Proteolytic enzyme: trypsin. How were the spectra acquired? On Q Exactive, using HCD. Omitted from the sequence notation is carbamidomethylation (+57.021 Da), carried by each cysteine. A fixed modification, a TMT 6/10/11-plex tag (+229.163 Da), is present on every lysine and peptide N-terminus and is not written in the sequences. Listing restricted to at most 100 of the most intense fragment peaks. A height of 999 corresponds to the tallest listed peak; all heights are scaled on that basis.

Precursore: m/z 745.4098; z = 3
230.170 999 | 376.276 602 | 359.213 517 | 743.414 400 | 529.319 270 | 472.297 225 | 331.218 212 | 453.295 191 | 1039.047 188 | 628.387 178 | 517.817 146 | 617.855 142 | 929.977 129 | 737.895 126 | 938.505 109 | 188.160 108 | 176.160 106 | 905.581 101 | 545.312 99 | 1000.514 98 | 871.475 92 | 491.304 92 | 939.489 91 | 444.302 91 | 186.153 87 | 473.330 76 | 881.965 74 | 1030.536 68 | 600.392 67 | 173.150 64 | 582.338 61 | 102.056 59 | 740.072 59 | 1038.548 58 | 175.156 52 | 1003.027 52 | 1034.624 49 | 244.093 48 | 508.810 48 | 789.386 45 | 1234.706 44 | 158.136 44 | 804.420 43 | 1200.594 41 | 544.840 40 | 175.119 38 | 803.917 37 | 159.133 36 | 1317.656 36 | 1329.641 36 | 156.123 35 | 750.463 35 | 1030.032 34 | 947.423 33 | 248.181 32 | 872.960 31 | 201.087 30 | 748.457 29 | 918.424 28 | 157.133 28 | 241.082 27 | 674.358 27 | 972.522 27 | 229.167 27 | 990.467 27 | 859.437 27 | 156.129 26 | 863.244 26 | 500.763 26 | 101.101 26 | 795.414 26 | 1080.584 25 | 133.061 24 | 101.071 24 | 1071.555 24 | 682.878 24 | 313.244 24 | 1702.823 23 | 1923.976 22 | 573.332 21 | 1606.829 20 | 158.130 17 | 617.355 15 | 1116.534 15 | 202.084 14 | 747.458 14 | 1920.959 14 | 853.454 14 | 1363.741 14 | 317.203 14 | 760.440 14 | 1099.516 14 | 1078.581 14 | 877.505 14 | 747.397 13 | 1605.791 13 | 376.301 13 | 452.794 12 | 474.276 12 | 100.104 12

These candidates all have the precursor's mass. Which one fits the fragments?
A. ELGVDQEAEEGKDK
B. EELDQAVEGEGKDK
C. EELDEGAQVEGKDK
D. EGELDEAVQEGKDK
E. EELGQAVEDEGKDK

Candidate A: ELGVDQEAEEGKDK. How many b and y ions match? 26 for A, 11 for B, 11 for C, 11 for D and 11 for E.

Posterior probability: 0.99
Assignments: 101.071 = Q immonium; 102.056 = E immonium; 201.087 = int EA; 230.170 = intact tag; 244.093 = int DQ; 331.218 = a1; 359.213 = b1; 376.276 = y1; 444.302 = a2; 453.295 = y4(2+); 472.297 = b2; 474.276 = y2-NH3; 491.304 = y2; 508.810 = y5-H2O(2+); 517.817 = y5(2+); 529.319 = b3; 573.332 = y6-H2O(2+); 582.338 = y6(2+); 600.392 = a4; 617.855 = y7(2+); 628.387 = b4; 737.895 = y9-NH3(2+); 743.414 = b5; 795.414 = y10-NH3(2+); 803.917 = y10(2+); 804.420 = y10(2+)+i; 853.454 = y11(2+); 871.475 = b6; 872.960 = y12-H2O(2+); 881.965 = y12(2+); 905.581 = y4; 929.977 = b13(2+); 938.505 = y13(2+); 972.522 = a7; 1000.514 = b7; 1034.624 = y5; 1071.555 = b8; 1200.594 = b9; 1234.706 = y7; 1329.641 = b10; 1363.741 = y8; 1606.829 = y10